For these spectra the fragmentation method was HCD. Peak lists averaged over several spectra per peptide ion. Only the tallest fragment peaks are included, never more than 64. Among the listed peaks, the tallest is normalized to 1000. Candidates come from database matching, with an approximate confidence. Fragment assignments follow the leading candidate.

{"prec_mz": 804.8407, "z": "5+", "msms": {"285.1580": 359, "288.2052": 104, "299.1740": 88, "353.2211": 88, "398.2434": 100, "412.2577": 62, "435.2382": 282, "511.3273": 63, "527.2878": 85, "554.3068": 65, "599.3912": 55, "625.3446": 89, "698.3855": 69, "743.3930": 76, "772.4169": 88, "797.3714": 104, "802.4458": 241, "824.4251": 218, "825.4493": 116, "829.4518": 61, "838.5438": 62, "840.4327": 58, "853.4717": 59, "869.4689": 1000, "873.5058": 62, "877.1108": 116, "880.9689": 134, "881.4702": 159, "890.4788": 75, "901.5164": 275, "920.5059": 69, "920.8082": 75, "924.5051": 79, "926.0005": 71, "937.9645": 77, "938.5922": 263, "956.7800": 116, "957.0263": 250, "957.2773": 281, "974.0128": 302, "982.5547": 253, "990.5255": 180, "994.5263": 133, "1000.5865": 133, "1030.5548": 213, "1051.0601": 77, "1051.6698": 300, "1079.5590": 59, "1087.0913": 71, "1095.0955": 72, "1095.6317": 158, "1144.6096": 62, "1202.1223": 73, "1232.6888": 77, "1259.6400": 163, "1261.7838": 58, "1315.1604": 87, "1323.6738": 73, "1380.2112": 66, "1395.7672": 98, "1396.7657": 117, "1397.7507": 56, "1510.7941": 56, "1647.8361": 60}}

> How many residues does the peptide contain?
Its length is 34 residues.

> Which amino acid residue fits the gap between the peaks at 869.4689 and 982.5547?
Taking the difference yields 113.0858, in agreement with leucine or isoleucine (L/I), residue mass 113.0841.

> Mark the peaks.
288.2052 → y2
554.3068 → y4
625.3446 → y5
772.4169 → y6
869.4689 → y7
435.2382 → y7++
982.5547 → y8
1095.6317 → y9
1232.6888 → y10
1395.7672 → y11
698.3855 → y11++
1510.7941 → y12
1647.8361 → y13
824.4251 → y13++
880.9689 → y14++
974.0128 → y15++
1030.5548 → y16++
1087.0913 → y17++
1144.6096 → y18++
1202.1223 → y19++
1259.6400 → y20++
1323.6738 → y21++
1380.2112 → y22++
990.5255 → y24+++
285.1580 → b3
398.2434 → b4
511.3273 → b5
1051.6698 → b10
1261.7838 → b12
924.5051 → b17++
1315.1604 → y21-NH3++
299.1740 → int. NAL
412.2577 → int. NALL
881.4702 → y14++ M+1
1396.7657 → y11 M+1
1397.7507 → y11 M+2

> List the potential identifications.
VNALLADKLLPLLQDDDIIWIHDYHLLPFAHELR [confident, 99%]

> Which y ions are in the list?
y2, y4, y5, y6, y7, y8, y9, y10, y11, y12, y13, y14, y15, y16, y17, y18, y19, y20, y21, y22 and y24.